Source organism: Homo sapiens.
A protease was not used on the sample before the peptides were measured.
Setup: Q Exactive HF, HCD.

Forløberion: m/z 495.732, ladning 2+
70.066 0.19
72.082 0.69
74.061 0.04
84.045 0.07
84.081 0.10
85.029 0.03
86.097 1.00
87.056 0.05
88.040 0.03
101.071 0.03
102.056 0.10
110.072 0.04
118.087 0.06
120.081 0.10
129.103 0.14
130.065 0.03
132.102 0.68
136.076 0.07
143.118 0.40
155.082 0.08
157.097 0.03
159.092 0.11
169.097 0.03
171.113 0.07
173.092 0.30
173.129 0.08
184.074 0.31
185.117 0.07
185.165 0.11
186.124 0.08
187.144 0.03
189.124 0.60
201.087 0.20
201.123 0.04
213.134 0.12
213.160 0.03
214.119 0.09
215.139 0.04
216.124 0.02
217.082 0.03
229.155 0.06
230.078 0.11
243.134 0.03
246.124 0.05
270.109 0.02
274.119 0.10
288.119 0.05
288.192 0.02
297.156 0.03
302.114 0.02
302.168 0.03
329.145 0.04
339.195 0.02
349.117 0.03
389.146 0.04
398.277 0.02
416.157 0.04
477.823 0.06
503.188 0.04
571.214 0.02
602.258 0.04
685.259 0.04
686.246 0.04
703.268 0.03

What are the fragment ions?
- y1, 132.102
- y2, 189.124
- y3, 288.192
- b2, 201.087
- b3, 288.119
- b6, 703.268
- y2-H2O, 171.113
- b3-H2O, 270.109
- b5-H2O, 571.214
- b6-H2O, 685.259
- b6-NH3, 686.246
- a2, 173.092
- int VG-CO, 129.103
- int VG, 157.097
- int NV-CO, 186.124
- int NV, 214.119
- int ES, 217.082
- int DN, 230.078
- int SW-CO, 246.124
- int SW, 274.119
- int WD, 302.114
- int DNV, 329.145
- int SWD, 389.146
- int WDN, 416.157
- int SWDN, 503.188
- imm(V), 72.082
- imm(E-H2O), 84.045
- imm(L/I), 86.097
- imm(N), 87.056
- imm(D), 88.040
- imm(E), 102.056
- imm(W), 159.092

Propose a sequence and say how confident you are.
1. AESWDNVGL [98%]

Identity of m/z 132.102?
The peak at m/z 132.102 is the ion y1, which here means the last residue (L), charge 1+.